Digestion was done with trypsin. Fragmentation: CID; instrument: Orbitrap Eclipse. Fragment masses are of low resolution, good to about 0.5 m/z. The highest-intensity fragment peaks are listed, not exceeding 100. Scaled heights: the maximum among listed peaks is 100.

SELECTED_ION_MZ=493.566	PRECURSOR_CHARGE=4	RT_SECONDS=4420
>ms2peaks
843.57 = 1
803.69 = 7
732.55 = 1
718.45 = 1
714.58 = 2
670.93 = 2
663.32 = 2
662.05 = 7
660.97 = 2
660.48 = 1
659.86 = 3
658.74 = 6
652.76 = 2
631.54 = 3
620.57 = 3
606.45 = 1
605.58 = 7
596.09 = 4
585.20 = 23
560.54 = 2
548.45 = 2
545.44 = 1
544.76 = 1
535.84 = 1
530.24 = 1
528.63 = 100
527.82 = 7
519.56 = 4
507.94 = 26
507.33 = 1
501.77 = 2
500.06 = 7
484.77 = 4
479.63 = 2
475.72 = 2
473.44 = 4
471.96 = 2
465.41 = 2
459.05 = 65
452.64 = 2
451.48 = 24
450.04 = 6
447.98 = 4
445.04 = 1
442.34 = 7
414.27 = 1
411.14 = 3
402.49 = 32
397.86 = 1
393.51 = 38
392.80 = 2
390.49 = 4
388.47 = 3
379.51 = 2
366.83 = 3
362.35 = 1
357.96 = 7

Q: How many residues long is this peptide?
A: It has 11 residues.

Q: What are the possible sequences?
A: (+304.21)-AALATALGDK(+304.21)K(+304.21), 0.99

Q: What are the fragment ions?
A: 451.48 (y1), 528.63 (y4++), 585.20 (y5++), 620.57 (y6++), 631.54 (b4), 803.69 (b6), 402.49 (b6++), 459.05 (b7++), 393.51 (b6-H2O++), 452.64 (y1 isotope)

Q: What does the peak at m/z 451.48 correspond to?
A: That peak, m/z 451.48, is y1: the last residue (K), charge 1+.

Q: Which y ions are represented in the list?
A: y1, y4, y5 and y6.

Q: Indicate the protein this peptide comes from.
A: Lamin-B1 (Lmnb1, P14733), residues 148 to 158.

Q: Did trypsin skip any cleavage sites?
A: Yes, 1; the enzyme did not cut after K10.